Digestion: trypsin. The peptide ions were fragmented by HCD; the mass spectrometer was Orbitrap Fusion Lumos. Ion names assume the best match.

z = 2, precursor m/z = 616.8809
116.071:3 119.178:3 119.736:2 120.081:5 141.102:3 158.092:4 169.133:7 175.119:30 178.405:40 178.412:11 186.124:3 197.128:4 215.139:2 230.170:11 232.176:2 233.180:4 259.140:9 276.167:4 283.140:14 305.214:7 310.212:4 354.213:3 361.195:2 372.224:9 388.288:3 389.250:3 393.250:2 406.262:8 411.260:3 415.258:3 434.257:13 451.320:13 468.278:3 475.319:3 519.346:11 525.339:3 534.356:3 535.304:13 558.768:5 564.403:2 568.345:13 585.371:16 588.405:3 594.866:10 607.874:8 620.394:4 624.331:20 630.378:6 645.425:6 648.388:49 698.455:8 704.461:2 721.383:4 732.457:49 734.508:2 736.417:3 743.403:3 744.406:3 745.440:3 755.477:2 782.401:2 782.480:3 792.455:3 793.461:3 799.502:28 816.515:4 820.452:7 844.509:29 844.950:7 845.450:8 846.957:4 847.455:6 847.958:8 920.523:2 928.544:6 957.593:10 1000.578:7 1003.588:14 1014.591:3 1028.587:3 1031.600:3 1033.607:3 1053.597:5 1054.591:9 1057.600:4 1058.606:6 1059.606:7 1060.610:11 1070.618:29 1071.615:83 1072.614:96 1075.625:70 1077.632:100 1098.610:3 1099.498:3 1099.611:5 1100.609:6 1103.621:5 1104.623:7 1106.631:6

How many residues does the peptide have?
8 residues long.

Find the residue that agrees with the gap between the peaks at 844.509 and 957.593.
The observed gap, 113.084, agrees with the residue mass of leucine or isoleucine (L/I), 113.084.

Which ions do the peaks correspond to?
175.12: y1 +R; 276.17: y2 +T; 389.25: y3 +L; 585.37: y5 +PV; 698.46: y6 +L; 799.50: y7 +T; 434.26: b1 +(tmtpro)-E; 535.30: b2 +T; 648.39: b3 +L; 745.44: b4 +P; 844.51: b5 +V; 957.59: b6 +L; 158.09: y1-NH3; 259.14: y2-NH3; 372.22: y3-NH3; 568.35: y5-NH3; 782.48: y7-NH3; 630.38: b3-H2O; 406.26: a1; 620.39: a3; 816.52: a5; 607.87: precursor-H2O++; 310.21: LPV internal; 411.26: TLPV internal; 305.21: whole tag

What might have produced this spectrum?
(tmtpro)-ETLPVLTR (very strong)